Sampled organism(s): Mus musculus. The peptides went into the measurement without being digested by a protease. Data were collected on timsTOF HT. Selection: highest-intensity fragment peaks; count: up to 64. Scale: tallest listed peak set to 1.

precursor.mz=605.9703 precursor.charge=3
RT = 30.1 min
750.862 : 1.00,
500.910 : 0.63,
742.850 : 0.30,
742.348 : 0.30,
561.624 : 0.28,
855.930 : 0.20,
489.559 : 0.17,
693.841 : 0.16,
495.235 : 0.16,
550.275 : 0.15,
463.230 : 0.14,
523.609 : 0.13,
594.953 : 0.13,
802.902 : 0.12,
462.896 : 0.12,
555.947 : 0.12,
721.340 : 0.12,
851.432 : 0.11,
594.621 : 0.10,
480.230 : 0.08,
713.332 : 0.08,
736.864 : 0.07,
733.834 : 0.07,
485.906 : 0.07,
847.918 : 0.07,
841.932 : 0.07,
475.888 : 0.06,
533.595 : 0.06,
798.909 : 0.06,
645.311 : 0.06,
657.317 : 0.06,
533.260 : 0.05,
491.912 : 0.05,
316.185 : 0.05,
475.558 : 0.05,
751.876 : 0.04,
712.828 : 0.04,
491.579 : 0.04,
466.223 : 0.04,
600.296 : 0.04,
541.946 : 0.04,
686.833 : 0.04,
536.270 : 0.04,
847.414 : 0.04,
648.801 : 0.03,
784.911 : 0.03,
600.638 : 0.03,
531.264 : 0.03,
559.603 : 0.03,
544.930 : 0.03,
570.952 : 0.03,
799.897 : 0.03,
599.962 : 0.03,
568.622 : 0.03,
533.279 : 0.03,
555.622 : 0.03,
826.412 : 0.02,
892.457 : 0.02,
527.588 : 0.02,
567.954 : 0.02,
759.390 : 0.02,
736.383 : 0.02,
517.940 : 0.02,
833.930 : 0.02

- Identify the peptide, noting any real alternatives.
  NPSRPWWERYQPIS
Assignment confidence: 99%
Next best: n/a

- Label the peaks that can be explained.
  316.185 y3, 892.457 y7, 759.390 y11++, 802.902 y12++, 851.432 y13++, 567.954 y13+++, 686.833 b10++, 750.862 b11++, 855.930 b13++, 531.264 y8-NH3++, 721.340 b6-NH3, 742.348 b11-NH3++, 847.414 b13-NH3++, 599.962 precursor-H2O+++, 600.296 precursor-NH3+++, 742.850 b11-NH3++ M+1, 847.918 b13-NH3++ M+1